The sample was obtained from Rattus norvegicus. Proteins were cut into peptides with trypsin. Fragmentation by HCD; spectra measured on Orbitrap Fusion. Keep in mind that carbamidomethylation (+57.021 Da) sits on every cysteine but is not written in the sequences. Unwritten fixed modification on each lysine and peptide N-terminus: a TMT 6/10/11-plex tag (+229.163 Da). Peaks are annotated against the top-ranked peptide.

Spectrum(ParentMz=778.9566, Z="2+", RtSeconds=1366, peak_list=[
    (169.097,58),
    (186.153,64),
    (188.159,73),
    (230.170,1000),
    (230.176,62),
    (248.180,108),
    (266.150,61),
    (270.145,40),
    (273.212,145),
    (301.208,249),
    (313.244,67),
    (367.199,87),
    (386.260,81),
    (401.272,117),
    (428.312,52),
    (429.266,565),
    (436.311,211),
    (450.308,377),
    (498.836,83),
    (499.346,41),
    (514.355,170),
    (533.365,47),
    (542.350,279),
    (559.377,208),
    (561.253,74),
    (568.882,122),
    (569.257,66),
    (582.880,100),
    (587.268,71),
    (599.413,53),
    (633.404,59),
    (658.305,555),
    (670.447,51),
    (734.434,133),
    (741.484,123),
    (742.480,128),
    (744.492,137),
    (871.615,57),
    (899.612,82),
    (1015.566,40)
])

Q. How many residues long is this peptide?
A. Residues: 11.

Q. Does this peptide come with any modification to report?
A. No modifications to list.

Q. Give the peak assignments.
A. 561.253 y6; 658.305 y7; 1015.566 y8; 301.208 b1; 429.266 b2; 542.350 b3; 899.612 b4; 498.836 b5++; 582.880 b7++; 633.404 b8++; 734.434 b10++; 273.212 a1; 401.272 a2; 514.355 a3; 871.615 a4; 169.097 internal-PA; 266.150 internal-PPA; 270.145 internal-PAT; 367.199 internal-PPAT; 569.257 internal-PPATSD; 599.413 internal-QLK; 230.170 cleaved tag

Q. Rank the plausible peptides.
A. AQLKPPATSDA (0.99)

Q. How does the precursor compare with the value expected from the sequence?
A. The m/z calculates to 778.9561, so the error is +0.7 ppm.

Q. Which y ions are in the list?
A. y6, y7 and y8.

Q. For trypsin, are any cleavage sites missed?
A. Missed sites: 0.